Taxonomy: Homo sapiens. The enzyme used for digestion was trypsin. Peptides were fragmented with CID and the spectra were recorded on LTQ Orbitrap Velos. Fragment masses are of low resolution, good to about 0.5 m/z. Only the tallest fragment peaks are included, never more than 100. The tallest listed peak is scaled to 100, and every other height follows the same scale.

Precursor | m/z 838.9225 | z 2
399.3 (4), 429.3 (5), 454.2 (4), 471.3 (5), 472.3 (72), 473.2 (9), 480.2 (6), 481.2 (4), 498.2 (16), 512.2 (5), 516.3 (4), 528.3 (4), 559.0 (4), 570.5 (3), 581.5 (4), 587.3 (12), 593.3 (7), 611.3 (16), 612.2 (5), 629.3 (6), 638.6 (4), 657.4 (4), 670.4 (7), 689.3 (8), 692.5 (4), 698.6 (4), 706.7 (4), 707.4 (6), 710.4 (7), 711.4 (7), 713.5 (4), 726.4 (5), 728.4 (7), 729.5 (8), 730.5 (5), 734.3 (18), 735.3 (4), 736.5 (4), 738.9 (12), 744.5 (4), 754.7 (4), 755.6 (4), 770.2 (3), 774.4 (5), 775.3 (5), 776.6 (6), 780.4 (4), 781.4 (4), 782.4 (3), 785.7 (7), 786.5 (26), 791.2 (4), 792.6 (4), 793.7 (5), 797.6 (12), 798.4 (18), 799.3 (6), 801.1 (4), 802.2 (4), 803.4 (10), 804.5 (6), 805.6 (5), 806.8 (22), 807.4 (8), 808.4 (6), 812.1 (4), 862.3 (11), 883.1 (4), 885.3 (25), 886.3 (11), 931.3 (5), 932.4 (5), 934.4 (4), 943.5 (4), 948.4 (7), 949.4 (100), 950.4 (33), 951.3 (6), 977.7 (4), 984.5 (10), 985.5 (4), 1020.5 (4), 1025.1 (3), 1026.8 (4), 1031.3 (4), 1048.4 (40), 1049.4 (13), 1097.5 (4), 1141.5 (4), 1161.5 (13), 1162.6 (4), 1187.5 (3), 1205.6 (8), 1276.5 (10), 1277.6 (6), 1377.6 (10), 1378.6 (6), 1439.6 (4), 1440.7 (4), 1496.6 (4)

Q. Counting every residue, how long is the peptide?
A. The peptide has 15 residues.

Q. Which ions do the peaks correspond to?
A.
y4	472.3
y5 +D	587.3
y6 +M[Oxidation]	734.3
y7 +Q	862.3
y8 +S	949.4
y9 +V	1048.4
y10 +L	1161.5
y11 +D	1276.5
y12 +T	1377.6
y12 2+	689.3
y13 2+ +V	738.9
b5	516.3
b6 +L	629.3
b7 +V	728.4
b9 +SQ	943.5
b11 +M[Oxidation]D	1205.6
b13 +PH	1439.6
y4-H2O	454.2
y8-H2O	931.3
y8-NH3	932.4
y14-H2O 2+	786.5
b5-H2O	498.2
b6-H2O	611.3
b7-H2O	710.4
b11-H2O	1187.5
y4 iso1	473.2
b6-H2O iso1	612.2
y6 iso1	735.3
y8 iso1	950.4
y9 iso1	1049.4
y10 iso1	1162.6
y11 iso1	1277.6
y12 iso1	1378.6

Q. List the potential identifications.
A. SIVTDLVSQM[Oxidation]DPHGR[Label:13C(6)]
Confidence in the match: secure

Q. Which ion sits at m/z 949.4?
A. Assignment for m/z 949.4: y8, i.e. the last 8 residues (SQMDPHGR), charge 1+.

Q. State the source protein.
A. Dynamin-like GTPase OPA1, mitochondrial (OPA1, O60313), residues 446 to 460.

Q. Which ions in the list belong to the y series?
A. y4, y5, y6, y7, y8, y9, y10, y11, y12 and y13.